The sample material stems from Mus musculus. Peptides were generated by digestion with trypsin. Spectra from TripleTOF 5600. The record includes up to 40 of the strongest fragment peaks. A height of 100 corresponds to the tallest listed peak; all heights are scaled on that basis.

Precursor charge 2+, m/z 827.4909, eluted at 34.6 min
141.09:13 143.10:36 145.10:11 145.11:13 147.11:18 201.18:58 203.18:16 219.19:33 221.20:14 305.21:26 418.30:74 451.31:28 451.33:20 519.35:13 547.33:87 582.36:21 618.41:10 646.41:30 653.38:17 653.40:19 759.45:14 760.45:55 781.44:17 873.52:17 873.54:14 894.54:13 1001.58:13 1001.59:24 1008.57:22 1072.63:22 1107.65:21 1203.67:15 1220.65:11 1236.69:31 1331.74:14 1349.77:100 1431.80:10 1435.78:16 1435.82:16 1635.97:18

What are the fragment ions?
y1 at 451.31; y2 at 582.36; y3 at 653.40; y4 at 781.44; y5 at 894.54; y6 at 1008.57; y7 at 1107.65; y8 at 1236.69; b1 at 418.30; b2 at 547.33; b3 at 646.41; b4 at 760.45; b5 at 873.54; b6 at 1001.59; b7 at 1072.63; b8 at 1203.67; a2 at 519.35; a3 at 618.41

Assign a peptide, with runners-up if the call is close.
(itraq8)-LEVNLQAMK(itraq8)
P(correct): 0.99

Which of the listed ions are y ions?
y1, y2, y3, y4, y5, y6, y7 and y8.

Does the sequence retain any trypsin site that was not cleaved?
Count: 0.

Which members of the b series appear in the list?
b1, b2, b3, b4, b5, b6, b7 and b8.

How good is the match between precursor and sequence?
Since the calculated m/z is 827.4945, the error works out to -4.4 ppm.